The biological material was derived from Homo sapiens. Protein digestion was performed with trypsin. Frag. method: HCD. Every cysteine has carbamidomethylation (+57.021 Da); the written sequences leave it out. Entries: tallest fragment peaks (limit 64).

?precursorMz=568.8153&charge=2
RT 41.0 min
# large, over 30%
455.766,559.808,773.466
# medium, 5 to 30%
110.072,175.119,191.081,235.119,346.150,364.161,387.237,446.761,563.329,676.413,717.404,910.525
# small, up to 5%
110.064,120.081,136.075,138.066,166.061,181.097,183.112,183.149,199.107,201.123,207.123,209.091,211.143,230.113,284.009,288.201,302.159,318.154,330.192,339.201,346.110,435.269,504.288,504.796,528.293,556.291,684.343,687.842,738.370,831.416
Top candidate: EPHPLQFLR
Estimated confidence: 0.99
Formula: C53H81N15O13
Backbone bonds with an ion: 8 of 8
Protein match: Elongator complex protein 6 (ELP6, Q0PNE2)
Precursor neutral mass: 1135.616 Da
Stretches of unproven order: none
Explained peaks: 175.12 (y1), 288.20 (y2), 435.27 (y3), 563.33 (y4), 676.41 (y5), 773.47 (y6), 387.24 (y6^2+), 910.53 (y7), 455.77 (y7^2+), 504.29 (y8^2+), 364.16 (b3), 209.09 (b2-H2O), 346.15 (b3-H2O), 556.29 (b5-H2O), 684.34 (b6-H2O), 831.42 (b7-H2O), 199.11 (a2), 559.81 (p-H2O^2+), 183.15 (internal-PL-CO), 207.12 (internal-PH-CO), 211.14 (internal-PL), 235.12 (internal-PH), 339.20 (internal-PLQ), 110.07 (Imm-H), 120.08 (Imm-F)